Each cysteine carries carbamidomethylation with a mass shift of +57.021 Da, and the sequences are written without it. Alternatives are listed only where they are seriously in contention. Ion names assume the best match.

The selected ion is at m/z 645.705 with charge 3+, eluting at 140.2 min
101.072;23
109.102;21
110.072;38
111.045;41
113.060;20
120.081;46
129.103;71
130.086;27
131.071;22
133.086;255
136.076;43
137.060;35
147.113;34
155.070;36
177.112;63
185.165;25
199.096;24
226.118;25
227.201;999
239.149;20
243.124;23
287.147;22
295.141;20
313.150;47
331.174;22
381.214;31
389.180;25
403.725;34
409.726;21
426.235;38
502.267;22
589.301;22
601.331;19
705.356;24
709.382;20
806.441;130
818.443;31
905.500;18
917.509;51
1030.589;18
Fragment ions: Imm-Q 101.072 | y1-H2O 129.103 | y1-NH3 130.086 | Imm-Y 136.076 | y1 147.113 | y3 381.214 | y7++ 403.725 | b7++ 409.726 | b6 705.356 | y6 709.382 | y7 806.441 | b7 818.443 | y8 905.500 | b8 917.509 | b9 1030.589
Rank 1: TSKPQYLVLVPSQLYAK
ID confidence: confident, 99%
Modified residues: none
Elemental formula: C91H147N21O25
Theoretical neutral mass: 1934.0877 Da
Intensity explained: 23%
Cleavages seen: 8 of 16
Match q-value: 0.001
Observed mass: 1934.093 Da
Cleavage: one end was not made by the enzyme
Order taken from the database: T1-Y6, S12-L14, Y15-A16

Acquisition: Material from Canis lupus familiaris was analysed. The sample: material: serum; extract: SCX elution 100 mM NH4HCO3. The protease used was trypsin. Recorded on Q Exactive.